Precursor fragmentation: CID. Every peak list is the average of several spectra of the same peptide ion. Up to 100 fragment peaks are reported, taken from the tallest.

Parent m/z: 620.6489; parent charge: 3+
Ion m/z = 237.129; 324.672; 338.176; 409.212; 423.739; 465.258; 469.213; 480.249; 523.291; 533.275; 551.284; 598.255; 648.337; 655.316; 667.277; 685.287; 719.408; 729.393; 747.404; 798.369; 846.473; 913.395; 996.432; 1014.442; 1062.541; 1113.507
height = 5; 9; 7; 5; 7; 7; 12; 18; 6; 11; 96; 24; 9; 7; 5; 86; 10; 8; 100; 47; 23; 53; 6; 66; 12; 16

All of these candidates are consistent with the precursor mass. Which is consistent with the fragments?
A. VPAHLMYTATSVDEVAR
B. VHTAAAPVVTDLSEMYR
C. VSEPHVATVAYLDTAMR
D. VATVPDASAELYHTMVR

Option B: VHTAAAPVVTDLSEMYR. Ion matches (b and y): 0 for A, 19 for B, 0 for C and 0 for D.

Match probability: 99%
Identified fragments: b2+ (237.129), b7++ (324.672), b3+ (338.176), b4+ (409.212), b9++ (423.739), b10-H2O++ (465.258), y3+ (469.213), b5+ (480.249), a6+ (523.291), b6-H2O+ (533.275), b6+ (551.284), y4+ (598.255), b7+ (648.337), y11++ (655.316), y5-H2O+ (667.277), y5+ (685.287), a8+ (719.408), b8-H2O+ (729.393), b8+ (747.404), y6+ (798.369), b9+ (846.473), y7+ (913.395), y8-H2O+ (996.432), y8+ (1014.442), b11+ (1062.541), y9+ (1113.507)